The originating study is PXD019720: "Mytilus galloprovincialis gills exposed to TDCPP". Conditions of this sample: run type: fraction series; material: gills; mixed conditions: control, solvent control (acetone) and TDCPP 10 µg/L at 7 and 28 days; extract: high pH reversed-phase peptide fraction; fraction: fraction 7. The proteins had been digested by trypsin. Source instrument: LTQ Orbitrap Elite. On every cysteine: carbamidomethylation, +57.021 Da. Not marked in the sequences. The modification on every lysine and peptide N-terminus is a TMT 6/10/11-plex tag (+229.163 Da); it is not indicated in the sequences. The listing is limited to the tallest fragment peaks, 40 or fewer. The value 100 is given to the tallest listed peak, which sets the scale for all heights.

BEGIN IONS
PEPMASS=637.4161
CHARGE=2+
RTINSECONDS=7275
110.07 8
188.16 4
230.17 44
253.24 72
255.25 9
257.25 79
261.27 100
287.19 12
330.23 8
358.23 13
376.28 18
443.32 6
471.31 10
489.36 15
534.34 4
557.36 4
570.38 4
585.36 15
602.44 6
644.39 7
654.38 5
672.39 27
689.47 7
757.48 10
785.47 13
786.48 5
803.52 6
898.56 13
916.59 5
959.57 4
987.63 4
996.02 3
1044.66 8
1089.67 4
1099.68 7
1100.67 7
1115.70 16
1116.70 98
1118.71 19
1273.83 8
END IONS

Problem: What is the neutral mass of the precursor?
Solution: Take the m/z, subtract 1.00728, multiply what remains by 2, and you get 1272.818 Da.

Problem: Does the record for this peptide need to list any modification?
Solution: No, none to report.

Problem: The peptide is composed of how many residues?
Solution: Number of residues: 8.

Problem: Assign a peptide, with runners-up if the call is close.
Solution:
  GALNSILK, near certain, 99%

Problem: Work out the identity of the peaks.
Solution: 230.17 = cleaved tag | 287.19 = b1 | 330.23 = a2 | 358.23 = b2 | 376.28 = y1 | 443.32 = a3 | 471.31 = b3 | 489.36 = y2 | 557.36 = a4 | 585.36 = b4 | 602.44 = y3 | 644.39 = a5 | 654.38 = b5-H2O | 672.39 = b5 | 689.47 = y4 | 757.48 = a6 | 785.47 = b6 | 786.48 = y5-NH3 | 803.52 = y5 | 898.56 = b7 | 916.59 = y6 | 987.63 = y7

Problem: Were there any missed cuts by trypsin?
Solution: None present.